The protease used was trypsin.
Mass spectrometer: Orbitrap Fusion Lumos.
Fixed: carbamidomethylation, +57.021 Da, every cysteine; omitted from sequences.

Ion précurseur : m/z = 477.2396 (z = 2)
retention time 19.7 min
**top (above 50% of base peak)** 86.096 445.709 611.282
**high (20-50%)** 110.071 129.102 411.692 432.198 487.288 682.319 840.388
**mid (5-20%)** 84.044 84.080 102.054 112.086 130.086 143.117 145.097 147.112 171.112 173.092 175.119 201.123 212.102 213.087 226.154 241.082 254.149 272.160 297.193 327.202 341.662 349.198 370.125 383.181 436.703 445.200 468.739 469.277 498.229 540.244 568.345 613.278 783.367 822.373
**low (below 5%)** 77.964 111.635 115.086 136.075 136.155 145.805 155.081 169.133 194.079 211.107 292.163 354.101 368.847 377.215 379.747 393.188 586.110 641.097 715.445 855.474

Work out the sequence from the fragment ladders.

Taking the precursor at m/z 477.2396 with its charge of 2+, we get a neutral mass of 952.465 Da.

Reading from the C-terminal end, the y series starts at water plus a proton (19.018):
y1 175.119: +156.101 = R
y3 377.215: +202.096 = maybe A + M, or T + T; order not shown
y4 540.244: +163.029 = M(+31.99)
y5 611.282: +71.038 = A
y6 682.319: +71.037 = A
y7 783.367: +101.048 = T
y8 840.388: +57.021 = G
Gap between the last y ion and the whole peptide (MH+): 113.08 = L/I

b series | from N-terminus | start H+ (1.007):
b2 171.112: +170.105 = maybe A + V, or G + L/I; order not shown
b3 272.160: +101.048 = T

These steps get as far as LGTAAM[+31.9898][202.096 Da]R, leaving the gaps open. Read L as L or I.

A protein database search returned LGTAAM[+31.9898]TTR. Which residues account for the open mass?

TT weighs 202.095, for the gap of 202.096.
The whole peptide comes to 952.465 Da, against 952.465 measured.

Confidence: 90%
Fragment assignments: 86.096: imm L/I, 611.282: y_5, 840.388: y_8, 682.319: y_6, 411.692: y_8-18^2+, 171.112: b_2, 783.367: y_7, 175.119: y_1, 540.244: y_4, 822.373: y_8-18, 143.117: a_2, 254.149: b_3-18, 112.086: imm R-17, 272.160: b_3, 341.662: y_6^2+, 383.181: y_7-18^2+, 377.215: y_3